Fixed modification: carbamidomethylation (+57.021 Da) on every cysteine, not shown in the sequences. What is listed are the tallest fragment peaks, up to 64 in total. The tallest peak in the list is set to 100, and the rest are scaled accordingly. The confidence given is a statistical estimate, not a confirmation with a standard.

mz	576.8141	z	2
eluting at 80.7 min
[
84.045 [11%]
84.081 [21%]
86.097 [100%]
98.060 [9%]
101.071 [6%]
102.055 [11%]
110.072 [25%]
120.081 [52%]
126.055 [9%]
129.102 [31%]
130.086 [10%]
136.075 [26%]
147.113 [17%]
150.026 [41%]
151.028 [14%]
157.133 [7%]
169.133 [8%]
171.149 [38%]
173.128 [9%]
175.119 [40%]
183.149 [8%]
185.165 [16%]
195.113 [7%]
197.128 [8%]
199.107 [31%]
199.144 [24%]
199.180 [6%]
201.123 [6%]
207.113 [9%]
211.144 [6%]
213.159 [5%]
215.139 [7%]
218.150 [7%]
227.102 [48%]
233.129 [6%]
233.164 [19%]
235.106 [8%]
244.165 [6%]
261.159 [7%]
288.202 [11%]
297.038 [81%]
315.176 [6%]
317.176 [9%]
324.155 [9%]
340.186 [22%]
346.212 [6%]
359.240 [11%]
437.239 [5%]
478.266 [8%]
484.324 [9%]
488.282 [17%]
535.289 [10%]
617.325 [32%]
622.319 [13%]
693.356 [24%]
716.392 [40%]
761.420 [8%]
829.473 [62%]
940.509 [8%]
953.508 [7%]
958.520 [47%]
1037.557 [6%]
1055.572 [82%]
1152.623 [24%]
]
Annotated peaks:
E-H2O immonium 84.045
L/I immonium 86.097
E immonium 102.055
y1+ 175.119
b2+ 195.113
y2+ 288.202
b3+ 324.155
internal PEL 340.186
y3+ 359.240
b4+ 437.239
y4+ 488.282
y5+ 617.325
y6+ 716.392
y7+ 829.473
y8-H2O+ 940.509
y8+ 958.520
y9-H2O+ 1037.557
y9+ 1055.572
prec+ 1152.623
Sequences that fit:
1. PPELVEEAIR | 99%
Elemental formula: C51H85N13O17 | Precursor error: -4.3 ppm | Intensity explained: 43% | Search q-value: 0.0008 | Neutral mass: 1151.614 Da

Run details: Sample: Schistosoma mansoni. Recorded for this sample: material: male posterior third (back end); time: adult, 45 days after mouse infection; sex: male. Enzyme: trypsin.